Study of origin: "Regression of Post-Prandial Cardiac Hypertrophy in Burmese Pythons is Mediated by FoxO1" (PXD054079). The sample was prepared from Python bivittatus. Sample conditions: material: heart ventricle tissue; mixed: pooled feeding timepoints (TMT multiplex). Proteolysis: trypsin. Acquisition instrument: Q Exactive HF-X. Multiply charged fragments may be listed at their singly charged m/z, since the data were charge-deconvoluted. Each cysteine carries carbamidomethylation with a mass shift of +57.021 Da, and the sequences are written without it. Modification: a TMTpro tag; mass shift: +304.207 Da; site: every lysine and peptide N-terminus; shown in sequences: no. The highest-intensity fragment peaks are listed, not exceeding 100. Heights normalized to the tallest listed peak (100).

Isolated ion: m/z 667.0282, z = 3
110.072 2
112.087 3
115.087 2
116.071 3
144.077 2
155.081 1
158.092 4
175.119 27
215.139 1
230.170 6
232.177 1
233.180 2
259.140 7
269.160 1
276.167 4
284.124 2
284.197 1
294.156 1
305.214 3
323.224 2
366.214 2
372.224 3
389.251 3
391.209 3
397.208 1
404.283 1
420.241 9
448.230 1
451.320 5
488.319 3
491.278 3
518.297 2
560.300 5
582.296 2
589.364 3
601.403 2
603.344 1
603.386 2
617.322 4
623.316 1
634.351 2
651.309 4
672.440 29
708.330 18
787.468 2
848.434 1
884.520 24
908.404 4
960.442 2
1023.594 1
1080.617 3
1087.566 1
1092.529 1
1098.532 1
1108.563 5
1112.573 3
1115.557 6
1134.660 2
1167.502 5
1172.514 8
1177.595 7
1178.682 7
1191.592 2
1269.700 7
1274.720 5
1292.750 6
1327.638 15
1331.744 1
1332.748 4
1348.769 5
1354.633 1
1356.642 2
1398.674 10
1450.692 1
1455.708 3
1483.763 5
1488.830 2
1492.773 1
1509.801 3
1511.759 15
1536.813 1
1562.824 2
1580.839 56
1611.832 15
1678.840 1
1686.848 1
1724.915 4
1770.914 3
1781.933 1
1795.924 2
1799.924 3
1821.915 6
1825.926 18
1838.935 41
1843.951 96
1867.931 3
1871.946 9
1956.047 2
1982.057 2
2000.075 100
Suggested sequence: DACGPPGRPDAIVITR
Match confidence: almost certain, 99%
Could also be: none close
Modified residues: only the fixed ones | Calculated mass: 1998.0641 Da | Mass error: -0.7 ppm | Share of listed intensity explained: 31% | Backbone bonds with an ion: 12 of 15
Assignments:
* 175.12 = y1
* 276.17 = y2
* 389.25 = y3
* 488.32 = y4
* 601.40 = y5
* 672.44 = y6
* 787.47 = y7
* 884.52 = y8
* 1348.77 = y13
* 420.24 = b1
* 491.28 = b2
* 651.31 = b3
* 708.33 = b4
* 1115.56 = b8
* 1327.64 = b10
* 1398.67 = b11
* 1511.76 = b12
* 158.09 = y1-NH3
* 259.14 = y2-NH3
* 372.22 = y3-NH3
* 1023.59 = y9-NH3
* 1080.62 = y10-NH3
* 1274.72 = y12-NH3
* 1331.74 = y13-NH3
* 1098.53 = b8-NH3
* 623.32 = a3
* 1087.57 = a8
* 1483.76 = a12
* 284.12 = internal-PDA
* 284.20 = internal-AIV
* 397.21 = internal-PDAI
* 112.09 = R-NH3 immonium
* 305.21 = whole tag